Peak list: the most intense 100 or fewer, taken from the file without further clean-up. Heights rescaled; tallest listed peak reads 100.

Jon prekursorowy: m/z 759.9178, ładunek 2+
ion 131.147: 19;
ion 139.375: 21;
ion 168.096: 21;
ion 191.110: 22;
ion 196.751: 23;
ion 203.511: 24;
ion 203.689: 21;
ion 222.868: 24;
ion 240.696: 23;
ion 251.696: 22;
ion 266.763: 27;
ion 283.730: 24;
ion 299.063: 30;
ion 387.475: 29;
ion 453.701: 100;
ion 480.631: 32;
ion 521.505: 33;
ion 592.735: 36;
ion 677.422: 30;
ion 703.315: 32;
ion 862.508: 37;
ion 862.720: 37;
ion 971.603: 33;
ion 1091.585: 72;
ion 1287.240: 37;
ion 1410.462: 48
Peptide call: LSVQNDGQLIIYR - probable, 90%
Formula: C67H111N19O21
Calculated monoisotopic mass: 1517.8202 Da
Precursor error: +0.6 ppm
Bond coverage: 3 of 12
Fragment assignments: 677.422: y5 | 862.508: y7 | 1091.585: y9

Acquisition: The sample was prepared from Arabidopsis thaliana. Sample details: strain: Col-0; extract: anti-YFP co-immunoprecipitate. The peptides come from proteins digested with trypsin. Spectrometer: Q Exactive. Fragments with a clear isotope pattern were recalculated as singly charged ions.